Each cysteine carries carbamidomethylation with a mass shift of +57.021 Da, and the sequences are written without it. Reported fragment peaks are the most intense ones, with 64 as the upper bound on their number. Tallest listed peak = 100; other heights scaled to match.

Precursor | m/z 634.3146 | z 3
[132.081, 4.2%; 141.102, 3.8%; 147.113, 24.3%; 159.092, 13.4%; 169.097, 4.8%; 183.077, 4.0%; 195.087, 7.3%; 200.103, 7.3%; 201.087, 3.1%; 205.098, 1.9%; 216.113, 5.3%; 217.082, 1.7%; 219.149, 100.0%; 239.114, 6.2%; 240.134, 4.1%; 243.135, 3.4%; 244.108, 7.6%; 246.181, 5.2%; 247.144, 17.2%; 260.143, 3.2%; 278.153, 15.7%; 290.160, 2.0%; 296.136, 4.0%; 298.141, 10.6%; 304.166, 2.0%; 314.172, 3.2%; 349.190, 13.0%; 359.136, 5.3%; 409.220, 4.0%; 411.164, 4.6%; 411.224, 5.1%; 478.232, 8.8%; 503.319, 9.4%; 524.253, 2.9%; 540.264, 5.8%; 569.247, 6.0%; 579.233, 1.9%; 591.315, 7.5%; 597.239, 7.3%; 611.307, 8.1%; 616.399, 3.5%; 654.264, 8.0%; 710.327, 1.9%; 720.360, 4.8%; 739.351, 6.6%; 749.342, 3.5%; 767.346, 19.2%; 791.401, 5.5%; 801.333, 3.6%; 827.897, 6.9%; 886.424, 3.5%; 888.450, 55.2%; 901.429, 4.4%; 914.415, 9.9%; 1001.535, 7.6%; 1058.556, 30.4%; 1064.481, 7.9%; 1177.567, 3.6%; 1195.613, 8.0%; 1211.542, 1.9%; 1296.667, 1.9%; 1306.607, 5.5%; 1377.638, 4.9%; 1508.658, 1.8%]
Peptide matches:
  VFGWDTHGLPAELEAMK | very strong, 99%
Modified residues: none
Elemental formula: C87H129N21O25S
Calculated monoisotopic mass: 1899.9189 Da
Explained intensity: 76%
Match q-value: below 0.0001
Measured neutral mass: 1899.922 Da
Order taken from the database: W4-D5
What each peak is: 141.102 [internal PA-CO], 147.113 [y_1], 159.092 [imm W], 169.097 [internal PA], 183.077 [internal AE-H2O], 195.087 [internal HG], 201.087 [internal AE], 205.098 [internal FG], 216.113 [internal GW-CO], 217.082 [internal DT], 219.149 [a_2], 239.114 [internal TH], 243.135 [internal EL], 244.108 [internal GW], 247.144 [b_2], 260.143 [y_2-H2O], 278.153 [y_2], 296.136 [internal THG], 298.141 [internal PAE], 304.166 [b_3], 314.172 [internal AEL], 349.190 [y_3], 359.136 [internal GWD], 409.220 [internal THGL], 411.164 [internal DTHG], 411.224 [internal LPAE], 478.232 [y_4], 540.264 [internal PAELE], 591.315 [y_5], 611.307 [internal PAELEA], 720.360 [y_6], 791.401 [y_7], 827.897 [y_15^2+], 888.450 [y_8], 901.429 [y_16^2+], 1001.535 [y_9], 1058.556 [y_10], 1195.613 [y_11], 1296.667 [y_12]

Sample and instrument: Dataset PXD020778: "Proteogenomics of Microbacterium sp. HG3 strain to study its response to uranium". Biological source: Microbacterium sp. The sample: strain: HG3. Proteins were digested with trypsin. Data were collected on Q Exactive HF.